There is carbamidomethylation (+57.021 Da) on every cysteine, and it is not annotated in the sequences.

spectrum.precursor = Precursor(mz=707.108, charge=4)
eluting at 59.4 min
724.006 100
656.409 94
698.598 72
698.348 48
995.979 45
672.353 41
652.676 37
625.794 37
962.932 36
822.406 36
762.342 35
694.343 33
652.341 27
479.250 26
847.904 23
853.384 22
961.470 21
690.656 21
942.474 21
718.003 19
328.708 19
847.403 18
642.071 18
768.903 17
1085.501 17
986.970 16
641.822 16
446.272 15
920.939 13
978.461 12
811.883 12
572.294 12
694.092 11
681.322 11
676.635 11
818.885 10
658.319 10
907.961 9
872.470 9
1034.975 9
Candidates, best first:
1) MLHEVQDVHEQLYAFNNTPIGTLR 90%
Modifications: none
Chemical formula: C125H193N35O38S
Explained intensity: 34%
Backbone bonds with an ion: 7 of 23
Annotation: 446.272 -> y4, 656.409 -> y6, 328.708 -> y6 2+, 853.384 -> b7, 811.883 -> b13 2+, 847.403 -> b14 2+, 920.939 -> b15 2+, 1034.975 -> b17 2+, 1085.501 -> b18 2+, 724.006 -> b18 3+, 942.474 -> prec 3+, 847.904 -> b14 2+ 13C

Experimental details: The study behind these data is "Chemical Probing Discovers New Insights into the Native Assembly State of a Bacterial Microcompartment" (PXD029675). The sample comes from Salmonella enterica subsp. enterica serovar Typhimurium str. LT2. Sample conditions: strain: LT2; treatment: DSSO cross-linker. Protease for the digest: trypsin. MS instrument: Orbitrap Fusion Lumos | fragmentation: CID.